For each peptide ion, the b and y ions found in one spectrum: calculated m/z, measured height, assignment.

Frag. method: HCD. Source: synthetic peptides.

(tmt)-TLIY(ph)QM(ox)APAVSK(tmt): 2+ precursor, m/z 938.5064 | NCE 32
-----
    331.22 | 47 b1
    376.28 | 36 y1
    444.30 | 61 b2
    463.31 | 63 y2
    557.39 | 53 b3
    562.38 | 20 y3
    633.41 | 5 y4
    730.47 | 100 y5
    800.42 | 22 b4
    801.50 | 36 y6
    928.47 | 24 b5
    948.54 | 10 y7
    1075.51 | 9 b6
    1146.55 | 16 b7
    1319.63 | 7 y9
    1413.71 | 4 b10
    1432.71 | 3 y10
-----

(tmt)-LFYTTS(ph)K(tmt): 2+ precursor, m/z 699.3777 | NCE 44
-----
    343.25 | 100 b1
    376.28 | 29 y1
    490.32 | 58 b2
    653.39 | 23 b3
    754.43 | 11 b4
    855.48 | 1 b5
-----

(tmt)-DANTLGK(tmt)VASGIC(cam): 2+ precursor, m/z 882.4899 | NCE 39
-----
    179.05 | 44 y1
    292.13 | 7 y2
    345.20 | 100 b1
    349.15 | 1 y3
    416.23 | 29 b2
    436.19 | 2 y4
    530.28 | 37 b3
    579.85 | 50 b7^2+
    629.38 | 25 b8^2+
    631.32 | 31 b4
    664.90 | 21 b9^2+
    708.42 | 15 b10^2+
    736.93 | 25 b11^2+
    744.41 | 17 b5
    793.47 | 6 b12^2+
    801.43 | 15 b6
    963.55 | 3 y7
    1020.57 | 8 y8
    1133.66 | 4 y9
    1158.69 | 2 b7
    1234.70 | 2 y10
    1257.76 | 1 b8
-----

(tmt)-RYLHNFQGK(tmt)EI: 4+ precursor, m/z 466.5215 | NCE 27
-----
    132.10 | 45 y1
    261.14 | 3 y2
    305.18 | 14 b5^3+
    354.20 | 12 b6^3+
    396.89 | 34 b7^3+
    400.24 | 22 b4^2+
    402.24 | 5 y5^2+
    415.89 | 15 b8^3+
    457.26 | 62 b5^2+
    530.80 | 65 b6^2+
    534.98 | 100 b9^3+
    577.99 | 83 b10^3+
    594.83 | 14 b7^2+
    618.40 | 7 y3
    623.34 | 4 b8^2+
    675.42 | 45 y4
-----

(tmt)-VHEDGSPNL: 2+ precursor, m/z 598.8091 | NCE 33
-----
    132.10 | 1 y1
    246.14 | 15 y2
    329.24 | 8 b1
    343.20 | 100 y3
    355.69 | 8 b4^2+
    384.20 | 16 b5^2+
    427.71 | 55 b6^2+
    430.23 | 4 y4
    466.30 | 14 b2
    476.24 | 12 b7^2+
    533.26 | 40 b8^2+
    595.34 | 11 b3
    710.37 | 17 b4
    767.39 | 17 b5
    854.42 | 100 b6
    868.38 | 1 y8
    1065.52 | 3 b8
-----

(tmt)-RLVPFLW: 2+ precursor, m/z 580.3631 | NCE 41
-----
    205.10 | 47 y1
    318.18 | 14 y2
    348.24 | 100 b4^2+
    386.27 | 29 b1
    421.78 | 70 b5^2+
    478.32 | 7 b6^2+
    499.36 | 16 b2
    562.30 | 5 y4
    598.42 | 38 b3
    695.48 | 14 b4
    842.54 | 83 b5
    955.63 | 11 b6
-----

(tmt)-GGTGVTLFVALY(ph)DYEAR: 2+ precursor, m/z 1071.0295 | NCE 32
-----
    175.12 | 51 y1
    246.16 | 67 y2
    287.19 | 17 b1
    344.21 | 11 b2
    375.20 | 10 y3
    445.26 | 29 b3
    502.28 | 29 b4
    538.26 | 100 y4
    601.35 | 49 b5
    653.29 | 12 y5
    702.40 | 35 b6
    815.48 | 50 b7
    896.32 | 12 y6
    962.55 | 52 b8
    1009.40 | 13 y7
    1061.62 | 49 b9
    1080.44 | 35 y8
    1132.66 | 24 b10
    1179.51 | 18 y9
    1245.74 | 12 b11
    1326.58 | 24 y10
    1439.66 | 11 y11
    1540.71 | 17 y12
    1603.80 | 16 b13
    1696.80 | 9 y14
-----

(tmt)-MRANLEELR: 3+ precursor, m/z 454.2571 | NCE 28
-----
    175.12 | 27 y1
    259.16 | 7 b2^2+
    288.20 | 100 y2
    294.68 | 2 b3^2+
    330.19 | 1 y5^2+
    351.70 | 5 b4^2+
    361.21 | 2 b1
    408.24 | 4 b5^2+
    417.25 | 11 y3
    472.76 | 16 b6^2+
    537.28 | 63 b7^2+
    546.29 | 6 y4
    593.83 | 10 b8^2+
    659.37 | 2 y5
-----

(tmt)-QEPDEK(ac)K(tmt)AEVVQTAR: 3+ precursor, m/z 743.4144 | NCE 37
-----
    175.12 | 73 y1
    246.16 | 11 y2
    347.20 | 11 y3
    358.23 | 69 b1
    475.26 | 18 y4
    487.27 | 100 b2
    574.33 | 18 y5
    615.87 | 12 y9^2+
    673.40 | 31 y6
    678.38 | 32 b7^2+
    699.35 | 70 b4
    700.92 | 33 y10^2+
    713.90 | 20 b8^2+
    765.45 | 90 y11^2+
    778.42 | 82 b9^2+
    802.44 | 18 y7
    827.96 | 34 b10^2+
    871.49 | 78 y13^2+
    873.48 | 35 y8
    877.49 | 15 b11^2+
    936.01 | 15 y14^2+
    941.52 | 15 b12^2+
    992.04 | 8 b13^2+
    998.50 | 13 b6
    1027.56 | 22 b14^2+
    1230.74 | 8 y9
-----